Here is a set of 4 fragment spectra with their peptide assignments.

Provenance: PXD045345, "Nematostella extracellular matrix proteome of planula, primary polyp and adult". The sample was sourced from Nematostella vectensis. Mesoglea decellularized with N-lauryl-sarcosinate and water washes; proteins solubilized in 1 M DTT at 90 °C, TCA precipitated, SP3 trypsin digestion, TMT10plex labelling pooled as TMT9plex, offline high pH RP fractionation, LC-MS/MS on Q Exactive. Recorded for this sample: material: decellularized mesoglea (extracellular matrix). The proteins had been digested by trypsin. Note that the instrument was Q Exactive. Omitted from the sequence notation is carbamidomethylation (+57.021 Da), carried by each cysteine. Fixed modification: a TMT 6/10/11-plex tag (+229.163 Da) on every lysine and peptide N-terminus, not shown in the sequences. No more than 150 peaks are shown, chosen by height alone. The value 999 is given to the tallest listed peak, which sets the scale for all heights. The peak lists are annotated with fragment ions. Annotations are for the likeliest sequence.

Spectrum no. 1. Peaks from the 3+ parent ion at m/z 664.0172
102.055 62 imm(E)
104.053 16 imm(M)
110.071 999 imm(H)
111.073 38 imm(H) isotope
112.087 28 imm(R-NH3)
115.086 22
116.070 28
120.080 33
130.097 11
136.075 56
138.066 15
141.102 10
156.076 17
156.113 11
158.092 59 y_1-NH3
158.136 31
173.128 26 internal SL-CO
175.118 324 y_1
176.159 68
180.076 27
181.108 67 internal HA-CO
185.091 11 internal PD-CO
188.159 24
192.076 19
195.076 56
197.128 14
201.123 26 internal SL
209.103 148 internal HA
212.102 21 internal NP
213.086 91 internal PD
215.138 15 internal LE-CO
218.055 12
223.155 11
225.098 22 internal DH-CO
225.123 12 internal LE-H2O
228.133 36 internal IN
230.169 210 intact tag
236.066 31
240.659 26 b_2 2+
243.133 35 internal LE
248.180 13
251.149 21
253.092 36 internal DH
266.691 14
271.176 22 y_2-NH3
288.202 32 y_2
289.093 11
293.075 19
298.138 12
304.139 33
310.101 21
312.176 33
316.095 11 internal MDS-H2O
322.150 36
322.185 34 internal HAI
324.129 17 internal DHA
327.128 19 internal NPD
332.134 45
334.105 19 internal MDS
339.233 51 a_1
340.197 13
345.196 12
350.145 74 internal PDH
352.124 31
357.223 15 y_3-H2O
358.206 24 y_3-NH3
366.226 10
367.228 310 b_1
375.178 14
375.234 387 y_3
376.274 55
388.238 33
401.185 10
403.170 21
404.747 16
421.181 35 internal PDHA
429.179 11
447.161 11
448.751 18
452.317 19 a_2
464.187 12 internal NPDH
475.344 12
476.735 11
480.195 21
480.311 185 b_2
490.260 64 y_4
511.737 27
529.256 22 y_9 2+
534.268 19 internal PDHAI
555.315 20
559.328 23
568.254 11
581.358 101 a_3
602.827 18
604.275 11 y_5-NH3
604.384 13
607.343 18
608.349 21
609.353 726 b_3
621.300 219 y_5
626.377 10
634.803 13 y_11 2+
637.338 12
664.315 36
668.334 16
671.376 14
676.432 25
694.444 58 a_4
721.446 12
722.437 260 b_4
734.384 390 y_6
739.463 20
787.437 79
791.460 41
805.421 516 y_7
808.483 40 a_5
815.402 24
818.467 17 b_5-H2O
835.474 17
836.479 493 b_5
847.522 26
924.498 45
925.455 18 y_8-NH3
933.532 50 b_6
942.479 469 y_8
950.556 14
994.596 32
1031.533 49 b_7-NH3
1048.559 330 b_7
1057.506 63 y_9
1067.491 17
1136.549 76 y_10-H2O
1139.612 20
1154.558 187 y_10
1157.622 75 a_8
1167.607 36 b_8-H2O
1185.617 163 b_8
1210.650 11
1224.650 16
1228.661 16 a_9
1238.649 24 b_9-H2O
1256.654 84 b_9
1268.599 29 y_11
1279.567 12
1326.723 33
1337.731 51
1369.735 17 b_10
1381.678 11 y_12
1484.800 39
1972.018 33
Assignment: HLEINPDHAIMDSLR (confident)

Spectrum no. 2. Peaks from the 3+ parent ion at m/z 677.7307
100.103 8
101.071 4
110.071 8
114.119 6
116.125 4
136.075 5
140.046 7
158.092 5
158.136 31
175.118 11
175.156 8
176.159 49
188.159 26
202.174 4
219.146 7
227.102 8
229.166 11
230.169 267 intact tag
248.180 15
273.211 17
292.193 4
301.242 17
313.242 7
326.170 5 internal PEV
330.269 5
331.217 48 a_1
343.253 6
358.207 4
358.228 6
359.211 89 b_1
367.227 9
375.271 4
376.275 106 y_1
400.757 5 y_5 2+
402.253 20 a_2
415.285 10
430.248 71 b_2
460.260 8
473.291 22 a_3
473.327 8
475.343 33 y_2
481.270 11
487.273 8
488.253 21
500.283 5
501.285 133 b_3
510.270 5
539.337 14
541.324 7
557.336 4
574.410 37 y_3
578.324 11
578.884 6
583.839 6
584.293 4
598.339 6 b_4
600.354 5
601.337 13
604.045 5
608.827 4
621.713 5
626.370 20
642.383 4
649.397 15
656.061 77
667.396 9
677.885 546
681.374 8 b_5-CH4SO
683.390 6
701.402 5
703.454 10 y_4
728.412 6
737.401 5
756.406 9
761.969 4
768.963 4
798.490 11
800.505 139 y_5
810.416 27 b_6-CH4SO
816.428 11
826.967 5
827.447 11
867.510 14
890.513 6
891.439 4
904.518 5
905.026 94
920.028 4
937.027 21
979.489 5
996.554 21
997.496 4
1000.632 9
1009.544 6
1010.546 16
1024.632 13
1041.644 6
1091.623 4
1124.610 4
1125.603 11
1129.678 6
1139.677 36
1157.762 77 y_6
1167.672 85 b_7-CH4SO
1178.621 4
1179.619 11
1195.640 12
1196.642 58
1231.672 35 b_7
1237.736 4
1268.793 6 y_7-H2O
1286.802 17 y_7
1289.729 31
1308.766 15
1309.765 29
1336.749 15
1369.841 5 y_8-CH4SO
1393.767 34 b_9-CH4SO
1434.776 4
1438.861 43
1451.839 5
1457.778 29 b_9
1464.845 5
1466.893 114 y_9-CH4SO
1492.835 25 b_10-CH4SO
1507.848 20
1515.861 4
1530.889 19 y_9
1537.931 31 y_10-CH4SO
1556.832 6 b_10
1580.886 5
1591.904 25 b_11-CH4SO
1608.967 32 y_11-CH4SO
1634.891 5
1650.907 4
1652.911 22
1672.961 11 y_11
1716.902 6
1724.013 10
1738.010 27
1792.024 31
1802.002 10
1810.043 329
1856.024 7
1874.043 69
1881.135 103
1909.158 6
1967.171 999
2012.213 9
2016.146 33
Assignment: EAAPM(ox)EKPEVVK (confident)

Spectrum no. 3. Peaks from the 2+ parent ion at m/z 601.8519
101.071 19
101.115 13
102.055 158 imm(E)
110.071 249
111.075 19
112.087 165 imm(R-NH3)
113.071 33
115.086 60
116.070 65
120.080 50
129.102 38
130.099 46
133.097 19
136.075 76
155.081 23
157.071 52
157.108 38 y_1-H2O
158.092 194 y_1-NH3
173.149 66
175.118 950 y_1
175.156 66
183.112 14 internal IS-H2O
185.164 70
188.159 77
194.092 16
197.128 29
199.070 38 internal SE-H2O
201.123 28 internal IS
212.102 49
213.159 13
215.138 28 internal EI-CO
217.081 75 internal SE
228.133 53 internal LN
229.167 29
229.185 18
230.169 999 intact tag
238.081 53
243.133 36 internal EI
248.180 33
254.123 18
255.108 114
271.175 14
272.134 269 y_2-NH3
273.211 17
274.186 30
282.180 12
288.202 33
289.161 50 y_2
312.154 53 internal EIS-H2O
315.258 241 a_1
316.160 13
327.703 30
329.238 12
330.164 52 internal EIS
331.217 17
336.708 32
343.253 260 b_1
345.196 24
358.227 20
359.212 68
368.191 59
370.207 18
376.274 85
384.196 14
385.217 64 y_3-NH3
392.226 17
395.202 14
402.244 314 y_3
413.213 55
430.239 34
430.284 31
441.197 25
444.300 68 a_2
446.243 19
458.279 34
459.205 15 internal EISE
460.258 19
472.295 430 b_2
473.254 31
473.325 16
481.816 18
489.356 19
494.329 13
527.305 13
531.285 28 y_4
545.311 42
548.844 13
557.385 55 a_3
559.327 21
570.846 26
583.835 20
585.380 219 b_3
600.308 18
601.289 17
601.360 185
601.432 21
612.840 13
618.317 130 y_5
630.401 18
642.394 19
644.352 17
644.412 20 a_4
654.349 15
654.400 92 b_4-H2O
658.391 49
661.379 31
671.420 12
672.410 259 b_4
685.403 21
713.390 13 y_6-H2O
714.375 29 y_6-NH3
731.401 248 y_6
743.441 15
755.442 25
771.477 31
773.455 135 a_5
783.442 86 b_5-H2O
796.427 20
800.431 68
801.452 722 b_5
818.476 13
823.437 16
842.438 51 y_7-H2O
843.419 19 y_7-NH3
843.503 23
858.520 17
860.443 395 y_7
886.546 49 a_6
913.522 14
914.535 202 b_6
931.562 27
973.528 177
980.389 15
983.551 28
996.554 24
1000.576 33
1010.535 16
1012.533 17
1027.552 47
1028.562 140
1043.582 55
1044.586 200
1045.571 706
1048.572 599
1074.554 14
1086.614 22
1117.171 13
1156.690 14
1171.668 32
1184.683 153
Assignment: IEISELNR (confident)

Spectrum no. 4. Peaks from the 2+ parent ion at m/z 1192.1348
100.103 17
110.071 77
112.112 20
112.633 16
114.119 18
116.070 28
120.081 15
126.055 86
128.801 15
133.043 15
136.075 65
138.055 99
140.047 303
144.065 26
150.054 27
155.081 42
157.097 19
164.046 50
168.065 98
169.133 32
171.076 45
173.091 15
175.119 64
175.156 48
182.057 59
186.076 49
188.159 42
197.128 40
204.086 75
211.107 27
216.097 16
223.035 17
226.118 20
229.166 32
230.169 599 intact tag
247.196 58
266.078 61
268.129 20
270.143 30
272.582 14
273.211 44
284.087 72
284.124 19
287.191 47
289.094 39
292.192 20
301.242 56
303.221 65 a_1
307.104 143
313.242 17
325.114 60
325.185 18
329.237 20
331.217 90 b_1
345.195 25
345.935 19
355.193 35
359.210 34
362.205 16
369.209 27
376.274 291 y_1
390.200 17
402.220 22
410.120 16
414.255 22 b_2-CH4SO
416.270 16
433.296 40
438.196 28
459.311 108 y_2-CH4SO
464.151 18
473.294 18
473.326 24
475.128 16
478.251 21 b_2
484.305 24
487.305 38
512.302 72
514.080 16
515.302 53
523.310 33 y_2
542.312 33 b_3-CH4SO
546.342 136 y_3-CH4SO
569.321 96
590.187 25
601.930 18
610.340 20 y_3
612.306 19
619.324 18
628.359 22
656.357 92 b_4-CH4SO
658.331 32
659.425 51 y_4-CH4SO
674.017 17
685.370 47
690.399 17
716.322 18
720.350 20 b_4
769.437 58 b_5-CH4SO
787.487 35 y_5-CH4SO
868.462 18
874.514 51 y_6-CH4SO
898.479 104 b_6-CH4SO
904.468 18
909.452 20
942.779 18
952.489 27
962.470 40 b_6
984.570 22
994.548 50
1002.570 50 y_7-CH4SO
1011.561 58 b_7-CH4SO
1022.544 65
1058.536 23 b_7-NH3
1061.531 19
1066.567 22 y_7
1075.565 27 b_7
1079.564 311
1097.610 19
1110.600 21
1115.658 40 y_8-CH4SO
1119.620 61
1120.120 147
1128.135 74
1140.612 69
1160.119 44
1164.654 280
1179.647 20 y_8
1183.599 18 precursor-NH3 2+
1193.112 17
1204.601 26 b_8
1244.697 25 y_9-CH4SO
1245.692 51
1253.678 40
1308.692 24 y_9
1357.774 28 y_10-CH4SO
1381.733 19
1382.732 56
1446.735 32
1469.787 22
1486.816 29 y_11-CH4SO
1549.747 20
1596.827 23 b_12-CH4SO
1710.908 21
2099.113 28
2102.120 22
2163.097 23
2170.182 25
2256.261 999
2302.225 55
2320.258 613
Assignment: TM(ox)QNLEIELQSQLSM(ox)K (fairly confident)